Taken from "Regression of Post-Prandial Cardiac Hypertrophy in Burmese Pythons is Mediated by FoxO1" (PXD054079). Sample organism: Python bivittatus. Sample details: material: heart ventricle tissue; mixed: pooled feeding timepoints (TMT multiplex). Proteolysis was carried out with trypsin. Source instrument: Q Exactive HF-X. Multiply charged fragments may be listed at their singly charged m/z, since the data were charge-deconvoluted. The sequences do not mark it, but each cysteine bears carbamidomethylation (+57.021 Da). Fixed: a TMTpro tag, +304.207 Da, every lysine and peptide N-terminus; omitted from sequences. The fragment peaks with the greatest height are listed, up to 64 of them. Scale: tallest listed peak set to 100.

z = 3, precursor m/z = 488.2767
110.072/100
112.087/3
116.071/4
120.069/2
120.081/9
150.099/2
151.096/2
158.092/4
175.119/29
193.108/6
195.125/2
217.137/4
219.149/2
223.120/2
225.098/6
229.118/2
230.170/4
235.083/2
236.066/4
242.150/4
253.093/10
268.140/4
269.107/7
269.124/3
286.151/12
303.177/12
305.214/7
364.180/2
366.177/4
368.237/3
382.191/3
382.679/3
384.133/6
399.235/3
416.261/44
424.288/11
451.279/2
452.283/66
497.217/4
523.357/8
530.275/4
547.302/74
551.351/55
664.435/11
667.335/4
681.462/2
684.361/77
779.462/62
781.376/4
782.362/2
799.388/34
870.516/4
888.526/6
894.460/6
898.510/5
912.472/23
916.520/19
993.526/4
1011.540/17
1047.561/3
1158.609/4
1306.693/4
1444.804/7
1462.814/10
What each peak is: 175.119 (y1), 303.177 (y2), 416.261 (y3), 547.302 (y4), 684.361 (y5), 799.388 (y6), 912.472 (y7), 1011.540 (y8), 452.283 (b1), 551.351 (b2), 664.435 (b3), 779.462 (b4), 916.520 (b5), 1047.561 (b6), 158.092 (y1-17), 286.151 (y2-17), 399.235 (y3-17), 530.275 (y4-17), 667.335 (y5-17), 781.376 (y6-18), 782.362 (y6-17), 894.460 (y7-18), 993.526 (y8-18), 898.510 (b5-18), 424.288 (a1), 523.357 (a2), 888.526 (a5), 1462.814 (prec), 225.098 (int DH-28), 229.118 (int LD), 242.150 (int IQ), 253.093 (int DH), 269.107 (int HM), 366.177 (int LDH), 382.191 (int HMI), 384.133 (int DHM), 497.217 (int LDHM), 110.072 (H immonium), 112.087 (R-17 immonium), 120.081 (F immonium), 305.214 (tag ion)
Matches: {"FVLDHMIQR": 0.99}
Modifications: only the fixed ones | Calculated mass: 1461.8087 Da | Precursor error: -0.3 ppm | Bonds covered: 8 of 8 | Organism: Python bivittatus | Precursor neutral mass: 1461.808 Da | Residues whose order the peaks leave open: none